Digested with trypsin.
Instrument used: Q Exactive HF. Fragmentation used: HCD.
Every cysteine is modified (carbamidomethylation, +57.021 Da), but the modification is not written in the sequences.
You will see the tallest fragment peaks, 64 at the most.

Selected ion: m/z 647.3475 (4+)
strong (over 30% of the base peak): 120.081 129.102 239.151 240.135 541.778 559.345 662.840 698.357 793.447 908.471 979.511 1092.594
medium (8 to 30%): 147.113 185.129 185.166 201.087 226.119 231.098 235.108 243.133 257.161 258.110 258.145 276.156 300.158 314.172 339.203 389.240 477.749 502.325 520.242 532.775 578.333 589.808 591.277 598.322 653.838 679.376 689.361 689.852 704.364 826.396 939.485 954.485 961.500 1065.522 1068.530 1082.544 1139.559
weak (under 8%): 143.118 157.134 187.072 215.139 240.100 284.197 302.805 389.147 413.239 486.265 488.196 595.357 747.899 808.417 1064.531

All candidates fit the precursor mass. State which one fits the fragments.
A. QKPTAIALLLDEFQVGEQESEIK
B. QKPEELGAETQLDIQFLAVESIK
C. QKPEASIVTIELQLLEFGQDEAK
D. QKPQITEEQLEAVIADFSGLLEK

Final answer: D, QKPQITEEQLEAVIADFSGLLEK. Matched fragment ions of the b and y series: 3 for A, 3 for B, 2 for C and 19 for D.

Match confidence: 99%
Explained peaks: {"y9": 979.51, "y8": 908.47, "imm F": 120.08, "b12++": 698.36, "y7": 793.45, "y1-H2O": 129.10, "b9++": 541.78, "y10": 1092.59, "y5": 559.35, "b2-NH3": 240.14, "b11++": 662.84, "b2-H2O": 239.15, "y3": 389.24, "y2-H2O": 258.15, "internal LE": 243.13, "b11-H2O++": 653.84, "internal LEA": 314.17, "b9-NH3": 1065.52, "b9": 1082.54, "b5-NH3": 578.33, "b12-NH3++": 689.85, "y2": 276.16, "internal EAV": 300.16, "internal PQ": 226.12, "b10++": 598.32, "y1": 147.11, "b9-H2O++": 532.78, "internal FS": 235.11, "internal EA": 201.09, "internal EQ": 258.11, "b12-H2O++": 689.36, "b2": 257.16, "internal IA": 185.13, "internal TE": 231.10, "y4": 502.33, "b8": 954.49, "y9-H2O": 961.50, "internal PQI": 339.20, "b8++": 477.75, "b10-NH3++": 589.81, "b6-NH3": 679.38, "internal LEAV": 413.24, "b7-NH3": 808.42, "internal AVI": 284.20, "b13++": 747.90, "internal IA-CO": 157.13, "internal TEEQ": 488.20, "b9-H2O": 1064.53, "internal AD": 187.07, "internal IT": 215.14, "internal EQ-H2O": 240.10, "b5": 595.36}